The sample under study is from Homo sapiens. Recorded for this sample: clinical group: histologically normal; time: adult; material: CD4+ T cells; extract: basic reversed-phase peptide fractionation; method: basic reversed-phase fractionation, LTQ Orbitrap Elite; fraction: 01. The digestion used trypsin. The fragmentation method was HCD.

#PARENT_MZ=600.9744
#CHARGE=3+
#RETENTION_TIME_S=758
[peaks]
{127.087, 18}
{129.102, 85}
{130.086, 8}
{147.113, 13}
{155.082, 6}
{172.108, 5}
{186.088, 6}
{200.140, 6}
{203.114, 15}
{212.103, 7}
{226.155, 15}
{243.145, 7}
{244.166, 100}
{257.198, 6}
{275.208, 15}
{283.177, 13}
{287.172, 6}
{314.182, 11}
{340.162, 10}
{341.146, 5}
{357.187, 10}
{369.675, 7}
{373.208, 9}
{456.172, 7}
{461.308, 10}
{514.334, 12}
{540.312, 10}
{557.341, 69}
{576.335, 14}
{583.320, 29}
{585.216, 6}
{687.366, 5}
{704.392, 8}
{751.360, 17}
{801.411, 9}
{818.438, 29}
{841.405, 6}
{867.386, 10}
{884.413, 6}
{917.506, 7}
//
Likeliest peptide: (carb)-KKPNEDEVNQDSVKK - near certain
Elemental formula: C74H125N23O29; Calculated mass: 1799.9014 Da; Mass error: +0.0 ppm; Bonds covered: 9 of 14; Protein: Uncharacterized protein KIAA1143 (KIAA1143, Q96AT1); Residues: 119-133; Protein's organism: Homo sapiens
Labelled peaks: y1-18 (129.102); y7 (818.438); y13^2+ (751.360); y2 (275.208); y5 (576.335); b2-17 (283.177); y1 (147.113); b7-17 (867.386); y4 (461.308); y7-17 (801.411); y1-17 (130.086); y6 (704.392); int PNED (456.172); y8 (917.506); b6-17^2+ (369.675); int PNEDE (585.216); y2-18 (257.198); b7 (884.413); y6-17 (687.366); int PNE (341.146); b1 (172.108)